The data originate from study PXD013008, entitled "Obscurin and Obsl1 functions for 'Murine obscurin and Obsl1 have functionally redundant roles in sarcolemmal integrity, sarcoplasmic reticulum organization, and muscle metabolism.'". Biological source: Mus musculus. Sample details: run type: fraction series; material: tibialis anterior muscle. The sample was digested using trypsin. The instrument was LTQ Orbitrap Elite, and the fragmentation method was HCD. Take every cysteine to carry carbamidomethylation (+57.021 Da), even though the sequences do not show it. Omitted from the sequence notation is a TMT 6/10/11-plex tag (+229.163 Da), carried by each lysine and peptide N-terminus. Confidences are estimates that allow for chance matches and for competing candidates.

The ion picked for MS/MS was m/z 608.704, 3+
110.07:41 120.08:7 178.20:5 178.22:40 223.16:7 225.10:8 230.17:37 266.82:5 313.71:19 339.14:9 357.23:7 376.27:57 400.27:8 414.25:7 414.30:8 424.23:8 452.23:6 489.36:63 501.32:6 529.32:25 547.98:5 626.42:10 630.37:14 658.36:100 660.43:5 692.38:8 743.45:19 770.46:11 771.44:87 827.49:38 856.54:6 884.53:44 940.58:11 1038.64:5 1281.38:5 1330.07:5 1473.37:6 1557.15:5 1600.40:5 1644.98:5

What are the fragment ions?
658.36 b4+; 771.44 b5+; 489.36 y2+; 376.27 y1+; 884.53 b6+; 110.07 Imm-H; 827.49 y6+; 230.17 cleaved tag; 529.32 b3+; 313.71 y3++; 743.45 a5+; 770.46 y5+; 940.58 y7+; 626.42 y3+; 339.14 int GGSH; 400.27 b2+; 225.10 int SH; 414.25 y6++; 357.23 y4++; 501.32 a3+; 856.54 a6+

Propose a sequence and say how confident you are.
GLEELLIGGSHLK
Match probability: 0.99

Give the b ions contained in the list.
b2, b3, b4, b5 and b6.

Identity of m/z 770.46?
The ion at m/z 770.46 is y5+, corresponding to the last 5 residues (GSHLK), charge 1+.

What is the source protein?
Collagen alpha-1(VI) chain (Col6a1, Q04857), residues 135 to 147.

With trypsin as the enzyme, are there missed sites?
Missed sites: 0.